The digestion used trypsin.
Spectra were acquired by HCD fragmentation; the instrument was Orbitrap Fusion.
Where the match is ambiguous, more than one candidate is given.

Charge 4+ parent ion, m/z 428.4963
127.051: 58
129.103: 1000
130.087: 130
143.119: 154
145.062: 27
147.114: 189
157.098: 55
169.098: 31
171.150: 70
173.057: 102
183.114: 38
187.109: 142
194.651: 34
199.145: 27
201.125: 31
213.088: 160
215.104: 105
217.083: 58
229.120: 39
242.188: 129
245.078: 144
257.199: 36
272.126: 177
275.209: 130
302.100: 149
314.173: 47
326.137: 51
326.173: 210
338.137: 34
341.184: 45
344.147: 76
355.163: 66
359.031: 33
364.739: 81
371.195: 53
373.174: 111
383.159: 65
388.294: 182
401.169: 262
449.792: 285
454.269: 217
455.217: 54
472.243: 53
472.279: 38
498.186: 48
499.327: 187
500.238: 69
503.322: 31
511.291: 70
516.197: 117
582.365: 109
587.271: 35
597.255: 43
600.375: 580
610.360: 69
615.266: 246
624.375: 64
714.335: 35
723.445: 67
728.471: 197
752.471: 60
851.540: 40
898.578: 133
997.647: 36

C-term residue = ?
Lysine, K.

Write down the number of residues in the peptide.
A total of 16 residues.

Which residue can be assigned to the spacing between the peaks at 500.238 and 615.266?
The two peaks differ by 115.028; this matches aspartate (D), residue mass 115.027.

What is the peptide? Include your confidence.
VGDEVDVVGIKPDIKK (high)

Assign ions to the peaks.
147.114 y1 | 275.209 y2 | 388.294 y3 | 194.651 y3^2+ | 503.322 y4 | 600.375 y5 | 728.471 y6 | 364.739 y6^2+ | 898.578 y8 | 449.792 y8^2+ | 997.647 y9 | 499.327 y9^2+ | 157.098 b2 | 272.126 b3 | 401.169 b4 | 500.238 b5 | 615.266 b6 | 714.335 b7 | 130.087 y1-NH3 | 257.199 y2-H2O | 582.365 y5-H2O | 383.159 b4-H2O | 597.255 b6-H2O | 129.103 a2 | 373.174 a4 | 472.243 a5 | 587.271 a6 | 145.062 internal GD-CO | 171.150 internal VV-CO | 173.057 internal GD | 187.109 internal VD-CO | 199.145 internal VV | 201.125 internal EV-CO | 213.088 internal PD | 215.104 internal VD | 217.083 internal DE-CO | 229.120 internal EV | 242.188 internal IK | 245.078 internal DE | 302.100 internal GDE | 314.173 internal VDV | 326.137 internal DEV-H2O | 326.173 internal PDI | 341.184 internal KPD | 344.147 internal DEV | 371.195 internal DVVG | 454.269 internal IKPD